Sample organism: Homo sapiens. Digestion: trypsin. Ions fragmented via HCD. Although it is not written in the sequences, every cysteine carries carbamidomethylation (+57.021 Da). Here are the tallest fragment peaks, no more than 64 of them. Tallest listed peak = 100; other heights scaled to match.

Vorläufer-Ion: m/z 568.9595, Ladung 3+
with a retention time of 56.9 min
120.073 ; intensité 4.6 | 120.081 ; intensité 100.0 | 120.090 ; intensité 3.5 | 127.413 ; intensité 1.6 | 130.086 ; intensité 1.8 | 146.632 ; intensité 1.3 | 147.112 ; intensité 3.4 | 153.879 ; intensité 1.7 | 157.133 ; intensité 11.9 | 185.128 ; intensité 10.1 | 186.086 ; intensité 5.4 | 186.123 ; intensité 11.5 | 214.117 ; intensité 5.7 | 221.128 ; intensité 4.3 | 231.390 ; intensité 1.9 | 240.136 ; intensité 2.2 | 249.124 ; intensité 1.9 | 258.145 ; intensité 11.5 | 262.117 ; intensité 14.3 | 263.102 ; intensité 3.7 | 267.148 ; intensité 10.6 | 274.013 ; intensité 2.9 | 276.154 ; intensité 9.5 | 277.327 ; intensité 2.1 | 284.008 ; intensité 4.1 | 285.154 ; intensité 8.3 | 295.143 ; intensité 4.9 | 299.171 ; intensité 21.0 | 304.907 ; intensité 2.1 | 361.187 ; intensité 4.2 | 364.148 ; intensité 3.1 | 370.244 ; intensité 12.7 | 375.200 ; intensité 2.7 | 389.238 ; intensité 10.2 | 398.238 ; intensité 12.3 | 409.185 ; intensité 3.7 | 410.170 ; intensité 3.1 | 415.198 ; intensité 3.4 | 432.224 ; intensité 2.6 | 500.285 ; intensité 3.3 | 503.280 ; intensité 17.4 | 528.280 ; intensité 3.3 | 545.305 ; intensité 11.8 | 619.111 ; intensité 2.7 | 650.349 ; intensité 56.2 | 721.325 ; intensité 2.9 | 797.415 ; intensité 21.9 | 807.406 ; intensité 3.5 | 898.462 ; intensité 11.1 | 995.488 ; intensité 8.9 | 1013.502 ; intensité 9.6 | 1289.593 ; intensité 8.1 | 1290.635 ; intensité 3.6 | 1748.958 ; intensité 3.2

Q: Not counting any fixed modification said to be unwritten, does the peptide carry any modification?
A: No, none.

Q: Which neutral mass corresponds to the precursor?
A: 1703.857 Da, calculated as (m/z − 1.00728) × 3.

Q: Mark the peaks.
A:
mz,ion
147.11,y1
276.15,y2
389.24,y3
503.28,y4
650.35,y5
797.42,y6
898.46,y7
1013.50,y8
185.13,b2
299.17,b3
398.24,b4
545.31,b5
807.41,b7
130.09,y1-NH3
258.15,y2-H2O
995.49,y8-H2O
528.28,b5-NH3
157.13,a2
370.24,a4
186.09,int AN
186.12,int NV-CO
214.12,int NV
221.13,int TF-CO
249.12,int TF
262.12,int FN
263.10,int FD
267.15,int FF-CO
285.15,int ANV
295.14,int FF
361.19,int NVF
364.15,int FDT
375.20,int FNI
409.19,int FFN
410.17,int FFD
432.22,int ANVF
120.08,imm(F)

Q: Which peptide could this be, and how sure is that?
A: LANVFFDTFFNIEK
How sure: secure